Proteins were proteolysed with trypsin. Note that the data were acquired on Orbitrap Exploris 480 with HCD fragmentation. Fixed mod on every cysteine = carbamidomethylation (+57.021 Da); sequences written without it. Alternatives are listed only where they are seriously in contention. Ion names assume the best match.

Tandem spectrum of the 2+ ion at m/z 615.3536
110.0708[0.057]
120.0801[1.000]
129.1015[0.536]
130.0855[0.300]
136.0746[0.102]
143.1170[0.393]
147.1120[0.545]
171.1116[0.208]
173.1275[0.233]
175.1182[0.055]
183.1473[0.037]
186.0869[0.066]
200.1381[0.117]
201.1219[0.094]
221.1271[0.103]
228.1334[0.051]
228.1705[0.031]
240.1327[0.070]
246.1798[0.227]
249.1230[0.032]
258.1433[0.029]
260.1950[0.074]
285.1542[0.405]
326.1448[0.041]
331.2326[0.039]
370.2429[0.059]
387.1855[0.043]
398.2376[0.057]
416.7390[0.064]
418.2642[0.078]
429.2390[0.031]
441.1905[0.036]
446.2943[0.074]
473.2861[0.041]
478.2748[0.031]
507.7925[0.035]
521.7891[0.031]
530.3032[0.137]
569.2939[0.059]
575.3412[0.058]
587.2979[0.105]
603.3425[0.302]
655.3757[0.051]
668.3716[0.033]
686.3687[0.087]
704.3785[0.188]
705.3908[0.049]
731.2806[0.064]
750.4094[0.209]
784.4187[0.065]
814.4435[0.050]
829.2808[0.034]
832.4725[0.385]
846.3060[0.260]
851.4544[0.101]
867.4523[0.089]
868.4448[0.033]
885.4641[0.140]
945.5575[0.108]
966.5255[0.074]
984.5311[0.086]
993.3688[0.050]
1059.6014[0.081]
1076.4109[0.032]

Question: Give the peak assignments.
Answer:
- 147.1120: y1
- 246.1798: y2
- 446.2943: y4
- 575.3412: y5
- 704.3785: y6
- 832.4725: y7
- 416.7390: y7 2+
- 945.5575: y8
- 473.2861: y8 2+
- 1059.6014: y9
- 530.3032: y9 2+
- 171.1116: b2
- 285.1542: b3
- 398.2376: b4
- 655.3757: b6
- 784.4187: b7
- 885.4641: b8
- 984.5311: b9
- 129.1015: y1-H2O
- 130.0855: y1-NH3
- 228.1705: y2-H2O
- 686.3687: y6-H2O
- 521.7891: y9-NH3 2+
- 867.4523: b8-H2O
- 868.4448: b8-NH3
- 966.5255: b9-H2O
- 143.1170: a2
- 370.2429: a4
- 173.1275: TV-CO internal
- 200.1381: LN-CO internal
- 201.1219: TV internal
- 228.1334: LN internal
- 240.1327: KE-H2O internal
- 258.1433: KE internal
- 387.1855: KEE internal

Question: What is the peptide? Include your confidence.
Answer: GLNIKEETVVK 99%

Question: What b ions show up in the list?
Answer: b2, b3, b4, b6, b7, b8 and b9.

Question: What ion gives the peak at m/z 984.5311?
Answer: You are looking at b9 at m/z 984.5311, which corresponds to the first 9 residues (GLNIKEETV), charge 1+.

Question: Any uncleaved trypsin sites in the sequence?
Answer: n = 1; after K5.

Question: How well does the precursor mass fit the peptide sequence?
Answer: m/z (calc) = 615.3586; error = -8.2 ppm.